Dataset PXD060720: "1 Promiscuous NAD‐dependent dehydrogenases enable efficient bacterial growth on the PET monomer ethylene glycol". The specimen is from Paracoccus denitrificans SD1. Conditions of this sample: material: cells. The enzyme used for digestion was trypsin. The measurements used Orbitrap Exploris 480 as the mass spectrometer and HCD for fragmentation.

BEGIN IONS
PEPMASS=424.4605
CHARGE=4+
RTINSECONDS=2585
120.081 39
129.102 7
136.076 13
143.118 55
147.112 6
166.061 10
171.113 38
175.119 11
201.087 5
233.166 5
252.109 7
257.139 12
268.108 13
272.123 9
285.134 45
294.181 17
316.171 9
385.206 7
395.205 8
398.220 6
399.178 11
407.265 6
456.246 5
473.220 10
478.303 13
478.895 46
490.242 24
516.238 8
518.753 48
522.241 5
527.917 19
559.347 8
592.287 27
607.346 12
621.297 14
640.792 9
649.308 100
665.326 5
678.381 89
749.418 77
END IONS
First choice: IFHNFGMARPEGYR, 99%
Modifications: none; Calculated mass: 1693.8147 Da; Precursor error: -1.1 ppm; Explained intensity: 52%; Bond coverage: 9 of 13; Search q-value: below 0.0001; Observed mass: 1693.813 Da; Order not shown by the fragments: M7-R9, P10-E11, G12-Y13
Fragment ions: 120.081 -> imm(F), 136.076 -> imm(Y), 175.119 -> y1, 233.166 -> a2, 252.109 -> int HN, 257.139 -> int FH-CO, 285.134 -> int FH, 395.205 -> y3, 398.220 -> b3, 399.178 -> int FHN, 478.895 -> y12+++, 490.242 -> y8++, 518.753 -> y9++, 527.917 -> y13+++, 592.287 -> y10++, 621.297 -> y5, 640.792 -> y11-NH3++, 649.308 -> y11++
Looks chimeric with: VAAEALFK/2 at m/z 424.75, with 147.112 -> y1, 171.113 -> b2, 294.181 -> y2, 407.265 -> y3, 478.303 -> y4, 607.346 -> y5, 678.381 -> y6, 749.418 -> y7